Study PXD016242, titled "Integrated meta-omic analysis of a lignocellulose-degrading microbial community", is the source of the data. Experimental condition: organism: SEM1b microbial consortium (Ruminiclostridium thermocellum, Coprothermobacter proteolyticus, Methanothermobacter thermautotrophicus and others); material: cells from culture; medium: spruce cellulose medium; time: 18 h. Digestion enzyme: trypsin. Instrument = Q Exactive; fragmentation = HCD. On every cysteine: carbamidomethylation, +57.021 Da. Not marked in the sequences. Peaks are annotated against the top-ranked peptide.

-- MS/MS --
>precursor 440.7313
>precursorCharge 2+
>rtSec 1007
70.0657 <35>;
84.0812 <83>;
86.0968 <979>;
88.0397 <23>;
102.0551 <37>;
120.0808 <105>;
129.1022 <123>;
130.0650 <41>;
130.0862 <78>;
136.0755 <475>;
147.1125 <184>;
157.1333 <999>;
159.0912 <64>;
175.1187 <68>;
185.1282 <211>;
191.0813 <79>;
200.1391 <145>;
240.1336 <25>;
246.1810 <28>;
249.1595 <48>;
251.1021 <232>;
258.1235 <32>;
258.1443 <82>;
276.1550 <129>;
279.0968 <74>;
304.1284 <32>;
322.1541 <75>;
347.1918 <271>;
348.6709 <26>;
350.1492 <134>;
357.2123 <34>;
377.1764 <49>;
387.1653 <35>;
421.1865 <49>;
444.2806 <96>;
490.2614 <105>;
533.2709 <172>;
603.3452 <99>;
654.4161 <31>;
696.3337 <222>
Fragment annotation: y1 +K = 147.1125, y2 +E = 276.1550, y3 +A = 347.1918, y4 +W = 533.2709, y5 +Y = 696.3337, y5^2 = 348.6709, b2 +AL = 185.1282, y1-H2O = 129.1022, y1-NH3 = 130.0862, y2-H2O = 258.1443, a2 = 157.1333, int WA = 258.1235, int YW-CO = 322.1541, int YW = 350.1492, int WAE = 387.1653, int YWA = 421.1865, immonium K-NH3 = 84.0812, immonium L/I = 86.0968, immonium E = 102.0551, immonium Y = 136.0755, immonium W = 159.0912
Suggested sequence: ALYWAEK
Certainty: 0.99
Modified residues: none | Precursor error: -1.1 ppm | Bond coverage: 5 of 6 | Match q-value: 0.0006 | Taxon: Coprothermobacter proteolyticus | Order not shown by the fragments: A1-L2